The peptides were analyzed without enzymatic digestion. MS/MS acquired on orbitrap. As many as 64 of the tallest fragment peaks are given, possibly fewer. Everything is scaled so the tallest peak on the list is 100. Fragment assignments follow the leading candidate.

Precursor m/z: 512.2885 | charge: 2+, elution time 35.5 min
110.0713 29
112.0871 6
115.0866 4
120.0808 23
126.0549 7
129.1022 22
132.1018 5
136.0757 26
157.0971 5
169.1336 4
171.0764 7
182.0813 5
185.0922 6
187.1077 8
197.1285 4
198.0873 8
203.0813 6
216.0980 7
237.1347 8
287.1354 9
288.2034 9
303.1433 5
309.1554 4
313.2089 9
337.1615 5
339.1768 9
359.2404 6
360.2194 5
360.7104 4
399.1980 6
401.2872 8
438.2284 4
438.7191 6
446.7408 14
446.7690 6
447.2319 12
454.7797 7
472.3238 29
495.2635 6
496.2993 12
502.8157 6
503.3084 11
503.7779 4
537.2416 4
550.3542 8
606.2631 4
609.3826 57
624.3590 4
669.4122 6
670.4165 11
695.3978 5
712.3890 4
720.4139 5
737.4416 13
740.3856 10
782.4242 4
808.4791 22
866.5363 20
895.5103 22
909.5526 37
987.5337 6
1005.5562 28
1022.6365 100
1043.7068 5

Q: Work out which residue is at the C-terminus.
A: Leucine or isoleucine, L/I.

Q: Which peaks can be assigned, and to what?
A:
y1: 132.1018
y2: 288.2034
y3: 401.2872
y4: 472.3238
y5: 609.3826
y6: 737.4416
y7: 808.4791
y8: 895.5103
b2: 216.0980
b3: 287.1354
b8^2+: 446.7408
y6-NH3: 720.4139
y6-NH3^2+: 360.7104
b2-H2O: 198.0873
b6-NH3: 606.2631
b6-H2O^2+: 303.1433
b8-NH3^2+: 438.2284
p-NH3^2+: 503.7779
internal-AQH: 337.1615
immonium H: 110.0713
immonium R-NH3: 112.0871

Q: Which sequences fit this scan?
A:
- QSAQHALRL - 99%

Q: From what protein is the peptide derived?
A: Interleukin enhancer-binding factor 3 (ILF3, Q12906), residues 316 to 324.

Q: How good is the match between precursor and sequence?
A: With a calculated m/z of 512.2883, the error comes to +0.3 ppm.

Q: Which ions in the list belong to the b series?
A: b2, b3 and b8.

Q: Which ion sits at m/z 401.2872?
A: The peak at m/z 401.2872 comes from y3, that is, the last 3 residues (LRL), charge 1+.